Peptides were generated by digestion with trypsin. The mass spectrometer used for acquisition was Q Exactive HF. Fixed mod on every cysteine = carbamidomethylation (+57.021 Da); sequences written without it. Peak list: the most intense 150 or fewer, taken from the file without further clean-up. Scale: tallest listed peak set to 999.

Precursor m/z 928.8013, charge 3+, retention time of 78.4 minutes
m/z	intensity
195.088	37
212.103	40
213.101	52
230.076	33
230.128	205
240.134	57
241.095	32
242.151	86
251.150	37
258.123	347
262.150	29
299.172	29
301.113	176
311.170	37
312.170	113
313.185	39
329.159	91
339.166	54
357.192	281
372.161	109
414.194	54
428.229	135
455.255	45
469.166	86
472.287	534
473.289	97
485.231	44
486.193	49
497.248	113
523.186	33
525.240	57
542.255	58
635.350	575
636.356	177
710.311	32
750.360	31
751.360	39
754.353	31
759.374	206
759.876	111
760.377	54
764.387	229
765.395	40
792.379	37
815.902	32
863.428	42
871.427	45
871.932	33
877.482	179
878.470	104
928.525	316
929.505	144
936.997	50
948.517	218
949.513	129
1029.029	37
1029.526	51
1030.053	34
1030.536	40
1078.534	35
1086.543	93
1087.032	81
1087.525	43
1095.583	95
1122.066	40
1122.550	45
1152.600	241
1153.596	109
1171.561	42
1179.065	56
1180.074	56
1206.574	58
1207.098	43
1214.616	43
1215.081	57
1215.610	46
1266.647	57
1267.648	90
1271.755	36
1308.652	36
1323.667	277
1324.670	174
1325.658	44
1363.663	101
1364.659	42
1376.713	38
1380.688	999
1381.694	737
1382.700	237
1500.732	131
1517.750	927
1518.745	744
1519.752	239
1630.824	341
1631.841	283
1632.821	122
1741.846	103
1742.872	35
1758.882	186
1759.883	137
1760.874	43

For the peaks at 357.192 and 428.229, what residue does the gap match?
A gap of 71.037 fits alanine (A), residue mass 71.037.

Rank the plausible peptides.
VAWANADNALQIHGGNGFALEYPISR (confidence 0.99)

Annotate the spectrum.
262.150 y2 | 472.287 y4 | 635.350 y5 | 764.387 y6 | 877.482 y7 | 948.517 y8 | 1095.583 y9 | 1152.600 y10 | 1266.647 y11 | 1323.667 y12 | 1380.688 y13 | 1517.750 y14 | 759.374 y14++ | 1630.824 y15 | 1758.882 y16 | 1029.029 y19++ | 1086.543 y20++ | 1122.066 y21++ | 1214.616 y23++ | 357.192 b3 | 428.229 b4 | 1267.648 b12 | 455.255 y4-NH3 | 1363.663 y13-NH3 | 1741.846 y16-NH3 | 871.427 y16-NH3++ | 525.240 b5-NH3 | 1500.732 b15-H2O | 751.360 b15-NH3++ | 195.088 int. HG | 230.076 int. DN | 230.128 int. AW-CO | 242.151 int. LQ | 251.150 int. IH | 258.123 int. AW | 299.172 int. NAL | 301.113 int. NAD | 313.185 int. ALQ | 329.159 int. AWA | 414.194 int. DNAL | 473.289 y4 iso1 | 636.356 y5 iso1 | 759.876 y14++ iso1 | 760.377 y14++ iso2 | 765.395 y6 iso1 | 871.932 y16-NH3++ iso1 | 949.513 y8 iso1 | 1029.526 y19++ iso1 | 1153.596 y10 iso1 | 1324.670 y12 iso1 | 1364.659 y13-NH3 iso1 | 1381.694 y13 iso1 | 1382.700 y13 iso2 | 1518.745 y14 iso1 | 1519.752 y14 iso2 | 1631.841 y15 iso1 | 1759.883 y16 iso1 | 1760.874 y16 iso2

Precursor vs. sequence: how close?
Error +1.5 ppm vs. calculated m/z 928.7999.